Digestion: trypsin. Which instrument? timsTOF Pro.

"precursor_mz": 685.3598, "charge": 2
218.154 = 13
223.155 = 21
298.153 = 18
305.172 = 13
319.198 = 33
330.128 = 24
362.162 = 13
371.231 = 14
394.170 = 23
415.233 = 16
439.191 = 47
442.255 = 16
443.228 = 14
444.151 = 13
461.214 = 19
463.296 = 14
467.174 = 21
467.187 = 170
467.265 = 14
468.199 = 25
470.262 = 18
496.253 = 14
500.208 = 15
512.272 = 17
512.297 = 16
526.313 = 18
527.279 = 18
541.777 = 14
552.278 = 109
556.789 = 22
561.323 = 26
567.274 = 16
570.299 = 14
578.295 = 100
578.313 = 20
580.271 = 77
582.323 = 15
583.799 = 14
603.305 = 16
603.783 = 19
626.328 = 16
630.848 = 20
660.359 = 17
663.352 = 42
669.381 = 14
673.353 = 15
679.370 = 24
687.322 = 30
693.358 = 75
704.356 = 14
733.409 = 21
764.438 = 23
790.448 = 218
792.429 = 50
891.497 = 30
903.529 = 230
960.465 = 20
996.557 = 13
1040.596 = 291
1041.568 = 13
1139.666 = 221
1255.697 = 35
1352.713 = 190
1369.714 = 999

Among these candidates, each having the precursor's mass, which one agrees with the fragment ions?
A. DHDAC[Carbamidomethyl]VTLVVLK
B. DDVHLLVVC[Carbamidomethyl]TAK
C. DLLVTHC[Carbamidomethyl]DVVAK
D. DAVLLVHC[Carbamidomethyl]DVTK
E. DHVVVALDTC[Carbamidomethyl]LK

Best fit: B
Per candidate, the matched b and y ions number 0 for A, 13 for B, 2 for C, 0 for D and 0 for E.

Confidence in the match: near certain, 99%
Annotation:
- 218.154: y2
- 319.198: y3
- 330.128: b3
- 439.191: a4
- 461.214: y4-H2O
- 467.187: b4
- 552.278: a5
- 561.323: y10-H2O(2+)
- 578.295: y5
- 580.271: b5
- 603.305: b11-H2O(2+)
- 693.358: b6
- 790.448: y7
- 792.429: b7
- 891.497: b8
- 903.529: y8
- 1040.596: y9
- 1139.666: y10
- 1369.714: prec